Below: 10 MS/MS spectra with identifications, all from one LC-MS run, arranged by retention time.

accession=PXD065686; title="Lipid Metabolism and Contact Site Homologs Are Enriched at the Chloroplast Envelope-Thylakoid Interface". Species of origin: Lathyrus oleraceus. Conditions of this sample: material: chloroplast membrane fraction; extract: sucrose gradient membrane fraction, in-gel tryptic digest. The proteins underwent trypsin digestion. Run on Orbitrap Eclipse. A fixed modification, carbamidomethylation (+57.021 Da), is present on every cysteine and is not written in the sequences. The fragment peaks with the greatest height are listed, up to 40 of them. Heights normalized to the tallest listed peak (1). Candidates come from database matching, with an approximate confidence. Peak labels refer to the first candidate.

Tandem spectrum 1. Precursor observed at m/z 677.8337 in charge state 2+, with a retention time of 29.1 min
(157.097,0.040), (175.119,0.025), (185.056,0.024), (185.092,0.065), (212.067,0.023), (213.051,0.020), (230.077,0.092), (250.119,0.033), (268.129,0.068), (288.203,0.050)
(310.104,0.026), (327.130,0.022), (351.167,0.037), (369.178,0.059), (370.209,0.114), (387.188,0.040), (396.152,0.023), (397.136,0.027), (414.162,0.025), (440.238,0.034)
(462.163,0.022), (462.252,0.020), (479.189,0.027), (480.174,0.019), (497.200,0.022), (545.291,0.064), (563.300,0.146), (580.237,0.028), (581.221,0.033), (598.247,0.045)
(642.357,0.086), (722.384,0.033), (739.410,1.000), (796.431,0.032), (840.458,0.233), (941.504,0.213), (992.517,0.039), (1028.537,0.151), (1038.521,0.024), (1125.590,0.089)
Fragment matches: 175.119 is y1 +R, 288.203 is y2 +I, 642.357 is y5 +PQE, 739.410 is y6 +P, 370.209 is y6^2+, 840.458 is y7 +T, 941.504 is y8 +T, 1028.537 is y9 +S, 1125.590 is y10 +P, 563.300 is y10^2+, 230.077 is b2 +DN, 327.130 is b3 +P, 414.162 is b4 +S, 722.384 is y6-NH3, 462.252 is y8-H2O^2+, 212.067 is b2-H2O, 213.051 is b2-NH3, 310.104 is b3-NH3, 396.152 is b4-H2O, 397.136 is b4-NH3, 497.200 is b5-H2O, 598.247 is b6-H2O, 157.097 is PS-CO internal, 185.092 is PS internal, 387.188 is PSTT internal
ID: DNPSTTPPQEIR - very strong

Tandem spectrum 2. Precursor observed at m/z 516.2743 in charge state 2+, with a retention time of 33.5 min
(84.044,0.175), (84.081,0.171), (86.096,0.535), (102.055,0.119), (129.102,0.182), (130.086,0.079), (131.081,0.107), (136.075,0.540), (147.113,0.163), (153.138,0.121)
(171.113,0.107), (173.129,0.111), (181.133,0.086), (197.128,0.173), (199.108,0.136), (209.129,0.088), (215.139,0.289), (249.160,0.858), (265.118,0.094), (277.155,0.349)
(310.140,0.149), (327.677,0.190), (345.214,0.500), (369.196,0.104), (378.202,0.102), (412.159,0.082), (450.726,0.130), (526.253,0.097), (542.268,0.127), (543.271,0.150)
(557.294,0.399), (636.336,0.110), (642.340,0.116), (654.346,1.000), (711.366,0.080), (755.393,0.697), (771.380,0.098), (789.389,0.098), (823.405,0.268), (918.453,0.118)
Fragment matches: 147.113 is y1 +K, 345.214 is y3 +PT, 557.294 is y5 +PD, 654.346 is y6 +P, 327.677 is y6^2+, 755.393 is y7 +T, 918.453 is y8 +Y, 277.155 is b2 +IY, 378.202 is b3 +T, 129.102 is y1-H2O, 130.086 is y1-NH3, 636.336 is y6-H2O, 369.196 is y7-H2O^2+, 450.726 is y8-H2O^2+, 249.160 is a2, 171.113 is TP-CO internal, 199.108 is TP internal, 265.118 is YT internal, 310.140 is PPD internal, 84.081 is immonium K-NH3, 86.096 is immonium L/I, 136.075 is immonium Y
ID: IYTPPDPTK - very strong

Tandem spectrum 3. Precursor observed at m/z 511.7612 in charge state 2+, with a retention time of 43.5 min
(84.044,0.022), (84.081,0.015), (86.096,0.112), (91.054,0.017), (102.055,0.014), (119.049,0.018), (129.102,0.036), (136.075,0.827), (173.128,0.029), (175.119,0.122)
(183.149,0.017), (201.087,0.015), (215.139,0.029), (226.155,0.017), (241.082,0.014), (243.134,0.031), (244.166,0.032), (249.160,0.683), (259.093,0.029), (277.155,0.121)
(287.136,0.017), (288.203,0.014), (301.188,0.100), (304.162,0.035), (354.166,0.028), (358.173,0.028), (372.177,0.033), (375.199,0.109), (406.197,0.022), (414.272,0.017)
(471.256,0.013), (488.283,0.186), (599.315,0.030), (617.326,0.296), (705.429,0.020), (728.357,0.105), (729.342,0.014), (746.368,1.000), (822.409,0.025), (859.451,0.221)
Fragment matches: 175.119 is y1 +R, 304.162 is y2 +E, 375.199 is y3 +A, 488.283 is y4 +L, 617.326 is y5 +E, 746.368 is y6 +E, 859.451 is y7 +L, 277.155 is b2 +YL, 406.197 is b3 +E, 287.136 is y2-NH3, 358.173 is y3-NH3, 471.256 is y4-NH3, 599.315 is y5-H2O, 728.357 is y6-H2O, 729.342 is y6-NH3, 249.160 is a2, 201.087 is AE internal, 215.139 is LE-CO internal, 241.082 is EE-H2O internal, 243.134 is LE internal, 259.093 is EE internal, 354.166 is LEE-H2O internal, 372.177 is LEE internal, 84.044 is immonium E-H2O, 86.096 is immonium L/I, 102.055 is immonium E, 136.075 is immonium Y
ID: YLEELAER - very strong

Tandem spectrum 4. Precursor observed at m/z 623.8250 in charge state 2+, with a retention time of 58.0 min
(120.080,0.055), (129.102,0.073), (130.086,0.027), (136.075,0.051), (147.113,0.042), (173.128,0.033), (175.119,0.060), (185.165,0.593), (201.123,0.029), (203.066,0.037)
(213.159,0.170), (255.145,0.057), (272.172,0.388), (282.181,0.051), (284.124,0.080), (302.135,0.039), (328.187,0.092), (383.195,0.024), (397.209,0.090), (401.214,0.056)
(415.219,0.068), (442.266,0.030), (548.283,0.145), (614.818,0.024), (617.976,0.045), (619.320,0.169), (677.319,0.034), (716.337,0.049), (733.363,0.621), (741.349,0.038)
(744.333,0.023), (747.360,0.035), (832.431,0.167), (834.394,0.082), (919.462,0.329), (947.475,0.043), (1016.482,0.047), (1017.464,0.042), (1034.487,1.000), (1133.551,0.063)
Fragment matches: 175.119 is y1 +R, 272.172 is y2 +P, 401.214 is y3 +E, 548.283 is y4 +F, 619.320 is y5 +A, 733.363 is y6 +N, 832.431 is y7 +V, 919.462 is y8 +S, 1034.487 is y9 +D, 1133.551 is y10 +V, 213.159 is b2 +LV, 328.187 is b3 +D, 415.219 is b4 +S, 255.145 is y2-NH3, 716.337 is y6-NH3, 1016.482 is y9-H2O, 1017.464 is y9-NH3, 397.209 is b4-H2O, 185.165 is a2, 614.818 is prec-H2O^2+, 203.066 is DS internal, 284.124 is VDS-H2O internal, 302.135 is VDS internal, 120.080 is immonium F
ID: LVDSVNAFEPR - very strong

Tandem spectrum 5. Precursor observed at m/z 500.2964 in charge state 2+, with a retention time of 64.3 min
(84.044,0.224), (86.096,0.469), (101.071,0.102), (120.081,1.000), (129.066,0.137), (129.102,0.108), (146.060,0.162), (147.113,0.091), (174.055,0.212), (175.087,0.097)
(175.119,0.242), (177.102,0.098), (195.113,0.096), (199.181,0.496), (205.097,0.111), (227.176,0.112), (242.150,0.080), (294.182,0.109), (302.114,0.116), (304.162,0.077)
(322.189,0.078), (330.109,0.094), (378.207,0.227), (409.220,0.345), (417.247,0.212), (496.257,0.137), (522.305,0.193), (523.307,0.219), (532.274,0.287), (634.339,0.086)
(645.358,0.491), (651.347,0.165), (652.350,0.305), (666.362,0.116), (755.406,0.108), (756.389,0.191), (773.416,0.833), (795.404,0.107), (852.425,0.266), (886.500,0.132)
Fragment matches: 175.119 is y1 +R, 304.162 is y2 +E, 417.247 is y3 +I, 532.274 is y4 +D, 645.358 is y5 +L, 773.416 is y6 +Q, 886.500 is y7 +L, 227.176 is b2 +LL, 755.406 is y6-H2O, 756.389 is y6-NH3, 378.207 is y6-H2O^2+, 199.181 is a2, 242.150 is LQ internal, 84.044 is immonium E-H2O, 86.096 is immonium L/I, 101.071 is immonium Q
ID: LLQLDIER - very strong

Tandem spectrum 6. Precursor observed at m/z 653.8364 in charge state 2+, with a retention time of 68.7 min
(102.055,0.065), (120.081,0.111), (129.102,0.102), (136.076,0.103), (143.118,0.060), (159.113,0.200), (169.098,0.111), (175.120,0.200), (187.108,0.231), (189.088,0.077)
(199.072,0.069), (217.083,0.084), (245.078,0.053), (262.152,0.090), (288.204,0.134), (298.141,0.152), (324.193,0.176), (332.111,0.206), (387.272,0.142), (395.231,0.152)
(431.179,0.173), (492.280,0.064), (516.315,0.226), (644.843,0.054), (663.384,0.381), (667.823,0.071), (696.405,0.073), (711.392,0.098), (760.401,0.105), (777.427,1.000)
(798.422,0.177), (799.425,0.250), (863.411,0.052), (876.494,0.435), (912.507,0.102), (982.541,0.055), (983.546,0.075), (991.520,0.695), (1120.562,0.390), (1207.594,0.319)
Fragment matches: 175.120 is y1 +R, 288.204 is y2 +L, 387.272 is y3 +V, 516.315 is y4 +E, 663.384 is y5 +F, 777.427 is y6 +N, 876.494 is y7 +V, 991.520 is y8 +D, 1120.562 is y9 +E, 1207.594 is y10 +S, 187.108 is b2 +VS, 431.179 is b4 +ED, 760.401 is y6-NH3, 169.098 is b2-H2O, 298.141 is b3-H2O, 159.113 is a2, 189.088 is SE-CO internal, 199.072 is SE-H2O internal, 217.083 is SE internal, 245.078 is ED internal, 332.111 is SED internal, 102.055 is immonium E, 120.081 is immonium F
ID: VSEDVNFEVLR - very strong

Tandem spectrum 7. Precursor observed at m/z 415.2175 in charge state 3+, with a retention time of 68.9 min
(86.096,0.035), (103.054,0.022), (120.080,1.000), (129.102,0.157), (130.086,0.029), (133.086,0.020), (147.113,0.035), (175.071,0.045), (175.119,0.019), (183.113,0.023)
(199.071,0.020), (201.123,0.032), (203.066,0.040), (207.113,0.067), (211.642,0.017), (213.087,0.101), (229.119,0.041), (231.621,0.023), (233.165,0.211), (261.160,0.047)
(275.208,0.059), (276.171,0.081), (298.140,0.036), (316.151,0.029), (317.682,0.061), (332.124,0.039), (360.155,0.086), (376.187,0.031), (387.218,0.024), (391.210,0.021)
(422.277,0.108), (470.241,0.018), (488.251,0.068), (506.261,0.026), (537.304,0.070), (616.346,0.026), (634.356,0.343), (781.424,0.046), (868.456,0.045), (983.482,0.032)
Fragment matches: 147.113 is y1 +K, 275.208 is y2 +K, 422.277 is y3 +F, 211.642 is y3^2+, 537.304 is y4 +D, 634.356 is y5 +P, 317.682 is y5^2+, 781.424 is y6 +F, 868.456 is y7 +S, 983.482 is y8 +D, 261.160 is b2 +FL, 376.187 is b3 +D, 129.102 is y1-H2O, 130.086 is y1-NH3, 616.346 is y5-H2O, 233.165 is a2, 175.071 is DS-CO internal, 201.123 is LD-CO internal, 203.066 is DS internal, 213.087 is PD internal, 229.119 is LD internal, 276.171 is FK internal, 298.140 is LDS-H2O internal, 316.151 is LDS internal, 360.155 is FPD internal, 488.251 is PDFK internal, 86.096 is immonium L/I, 120.080 is immonium F
ID: FLDSFPDFKK - very strong

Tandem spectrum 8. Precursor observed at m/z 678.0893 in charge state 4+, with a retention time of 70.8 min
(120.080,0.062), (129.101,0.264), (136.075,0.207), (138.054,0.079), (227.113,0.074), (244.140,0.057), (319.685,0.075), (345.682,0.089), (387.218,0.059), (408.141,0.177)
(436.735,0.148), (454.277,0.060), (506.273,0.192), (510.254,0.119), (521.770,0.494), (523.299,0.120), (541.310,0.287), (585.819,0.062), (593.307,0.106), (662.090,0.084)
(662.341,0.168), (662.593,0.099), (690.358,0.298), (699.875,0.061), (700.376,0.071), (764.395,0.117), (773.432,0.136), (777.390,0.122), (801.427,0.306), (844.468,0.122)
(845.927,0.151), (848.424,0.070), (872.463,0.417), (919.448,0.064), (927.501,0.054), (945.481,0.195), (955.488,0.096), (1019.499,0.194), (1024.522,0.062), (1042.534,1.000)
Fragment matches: 506.273 is y4, 593.307 is y5 +S, 690.358 is y6 +P, 345.682 is y6^2+, 777.390 is y7 +S, 848.424 is y8 +A, 945.481 is y9 +P, 1042.534 is y10 +P, 521.770 is y10^2+, 585.819 is y11^2+ +K, 699.875 is y13^2+ +DL, 764.395 is y14^2+ +E, 845.927 is y15^2+ +Y, 919.448 is y16^2+ +M[+15.9949], 244.140 is b2 +SR, 454.277 is b4 +PL, 541.310 is b5 +S, 319.685 is b6^2+ +P, 801.427 is b7 +Y, 872.463 is b8 +A, 436.735 is b8^2+, 1019.499 is b9 +M[+15.9949], 510.254 is b9^2+, 1024.522 is y10-H2O, 227.113 is b2-NH3, 523.299 is b5-H2O, 773.432 is a7, 844.468 is a8, 662.090 is prec-CH4SO^4+, 408.141 is YED internal, 120.080 is immonium F, 136.075 is immonium Y, 662.341 is prec-CH4SO^4+ isotope, 662.593 is prec-CH4SO^4+ 2nd isotope, 700.376 is y13^2+ isotope
ID: SRPLSPYAM[+15.9949]YEDLKPPASPSPSFR - very strong

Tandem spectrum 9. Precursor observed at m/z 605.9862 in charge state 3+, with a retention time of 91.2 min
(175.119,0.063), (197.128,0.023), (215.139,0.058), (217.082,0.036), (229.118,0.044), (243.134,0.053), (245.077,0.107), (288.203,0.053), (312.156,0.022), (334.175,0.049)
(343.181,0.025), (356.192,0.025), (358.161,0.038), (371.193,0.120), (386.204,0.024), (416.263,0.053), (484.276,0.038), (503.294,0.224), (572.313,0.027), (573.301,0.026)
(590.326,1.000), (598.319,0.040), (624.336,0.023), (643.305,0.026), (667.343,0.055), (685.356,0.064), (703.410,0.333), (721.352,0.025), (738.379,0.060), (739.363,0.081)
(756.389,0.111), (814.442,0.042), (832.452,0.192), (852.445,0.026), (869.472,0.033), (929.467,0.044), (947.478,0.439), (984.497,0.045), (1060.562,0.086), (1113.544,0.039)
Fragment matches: 175.119 is y1 +R, 288.203 is y2 +L, 416.263 is y3 +Q, 503.294 is y4 +S, 590.326 is y5 +S, 703.410 is y6 +I, 832.452 is y7 +E, 947.478 is y8 +D, 1060.562 is y9 +I, 243.134 is b2 +IE, 371.193 is b3 +Q, 484.276 is b4 +L, 598.319 is b5 +N, 685.356 is b6 +S, 756.389 is b7 +A, 869.472 is b8 +I, 984.497 is b9 +D, 1113.544 is b10 +E, 572.313 is y5-H2O, 573.301 is y5-NH3, 814.442 is y7-H2O, 929.467 is y8-H2O, 667.343 is b6-H2O, 738.379 is b7-H2O, 739.363 is b7-NH3, 852.445 is b8-NH3, 215.139 is a2, 217.082 is DE-CO internal, 229.118 is ID internal, 245.077 is DE internal, 356.192 is QLN internal, 358.161 is IDE internal, 386.204 is LNSA internal
ID: IEQLNSAIDEISSQLR - very strong

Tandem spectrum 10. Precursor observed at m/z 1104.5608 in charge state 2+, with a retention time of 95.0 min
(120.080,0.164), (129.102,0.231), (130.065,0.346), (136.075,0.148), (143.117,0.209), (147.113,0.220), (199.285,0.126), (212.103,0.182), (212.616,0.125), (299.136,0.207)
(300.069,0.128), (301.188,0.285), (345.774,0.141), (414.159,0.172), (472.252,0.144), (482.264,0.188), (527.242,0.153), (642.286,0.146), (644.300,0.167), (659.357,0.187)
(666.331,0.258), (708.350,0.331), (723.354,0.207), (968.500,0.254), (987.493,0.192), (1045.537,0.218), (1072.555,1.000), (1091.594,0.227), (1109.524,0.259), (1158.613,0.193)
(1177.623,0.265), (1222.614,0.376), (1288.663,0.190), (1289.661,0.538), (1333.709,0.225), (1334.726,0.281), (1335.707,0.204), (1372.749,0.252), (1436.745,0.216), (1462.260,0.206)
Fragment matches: 147.113 is y1 +K, 666.331 is y6, 723.354 is y7 +G, 1109.524 is y10 +KEE, 1222.614 is y11 +I, 1335.707 is y12 +I, 1436.745 is y13 +T, 644.300 is b6, 129.102 is y1-H2O, 1045.537 is y10-CH4SO, 1158.613 is y11-CH4SO, 659.357 is y12-H2O^2+, 1372.749 is y13-CH4SO, 968.500 is b9-H2O, 143.117 is a2, 1072.555 is prec-CH4SO^2+, 212.103 is GPG internal, 120.080 is immonium F
ID: GIVDCVQTIIKEEGPGAFM[+15.9949]K - strong